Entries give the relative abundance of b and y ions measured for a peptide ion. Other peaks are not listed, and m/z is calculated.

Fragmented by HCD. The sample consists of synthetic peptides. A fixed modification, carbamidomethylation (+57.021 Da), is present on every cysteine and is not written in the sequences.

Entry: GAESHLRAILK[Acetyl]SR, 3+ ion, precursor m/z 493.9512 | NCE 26
676.394 <100> = y11++
611.873 <73> = y10++
568.357 <32> = y9++
499.827 <26> = y8++
129.066 <16> = b2
545.341 <13> = y4
468.257 <9> = b9++
411.714 <8> = b8++
443.285 <8> = y7++
376.196 <7> = b7++
432.257 <6> = y3
258.108 <4> = b3
524.799 <4> = b10++
729.462 <4> = y6
482.199 <3> = b5
262.151 <1> = y2
273.174 <1> = y4++
345.140 <1> = b4
595.283 <1> = b6
609.851 <1> = b11++
658.425 <1> = y5
711.912 <1> = y12++
935.506 <1> = b9

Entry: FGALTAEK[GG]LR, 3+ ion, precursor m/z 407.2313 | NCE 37
175.119 <100> = y1
730.421 <91> = y5
205.097 <90> = b2
659.383 <89> = y4
530.341 <86> = y3
831.468 <78> = y6
276.134 <67> = b3
288.203 <66> = y2
944.552 <8> = y7
365.714 <3> = y5++
389.218 <3> = b4
416.238 <2> = y6++

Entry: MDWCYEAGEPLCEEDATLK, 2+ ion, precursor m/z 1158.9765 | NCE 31
1175.561 <100> = y10
1361.625 <44> = y12
1432.662 <29> = y13
433.154 <21> = b3
965.424 <17> = y8
432.282 <16> = y4
1561.705 <16> = y14
547.309 <14> = y5
593.185 <13> = b4
1724.768 <12> = y15
676.351 <11> = y6
1304.604 <11> = y11
247.075 <10> = b2
805.394 <9> = y7
361.245 <8> = y3
147.113 <6> = y1
260.197 <6> = y2
756.248 <6> = b5
885.291 <5> = b6
956.328 <4> = b7
1013.349 <4> = b8
1884.799 <4> = y16
588.284 <2> = y10++
1142.392 <2> = b9

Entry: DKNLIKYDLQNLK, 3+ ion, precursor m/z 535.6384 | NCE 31
681.393 <100> = y11++
893.473 <61> = y7
730.409 <54> = y6
615.382 <44> = y5
511.287 <39> = y8++
244.129 <31> = b2
471.256 <28> = b4
624.372 <26> = y10++
1021.568 <26> = y8
567.830 <25> = y9++
147.113 <23> = y1
584.340 <23> = b5
673.359 <21> = b11++
502.298 <20> = y4
495.766 <16> = b8++
358.172 <15> = b3
374.240 <15> = y3
260.197 <11> = y2
438.253 <10> = b7++
447.240 <8> = y7++
1134.652 <7> = y9
712.435 <5> = b6

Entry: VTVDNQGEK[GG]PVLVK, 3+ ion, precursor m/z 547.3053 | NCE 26
720.396 <100> = y12++
770.920 <75> = y13++
201.123 <30> = b2
670.862 <26> = y11++
555.386 <18> = y5
983.588 <16> = y8
147.113 <12> = y1
613.349 <11> = y10++
797.524 <9> = y6
246.181 <6> = y2
359.265 <5> = y3
492.298 <4> = y8++
926.567 <4> = y7

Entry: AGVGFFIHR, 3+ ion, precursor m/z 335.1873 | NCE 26
572.330 <100> = y4
776.420 <87> = y6
388.714 <65> = y6++
425.262 <62> = y3
312.178 <44> = y2
175.119 <23> = y1
286.669 <23> = y4++
360.203 <19> = y5++
129.066 <17> = b2
719.399 <15> = y5
466.759 <13> = y8++
438.248 <11> = y7++
156.593 <2> = y2++
213.135 <2> = y3++
228.134 <2> = b3
432.224 <1> = b5

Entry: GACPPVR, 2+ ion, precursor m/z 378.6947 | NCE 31
468.293 <100> = y4
371.240 <18> = y3
175.119 <14> = y1
129.066 <10> = b2
289.096 <9> = b3
234.650 <8> = y4++
628.324 <7> = y5
314.665 <1> = y5++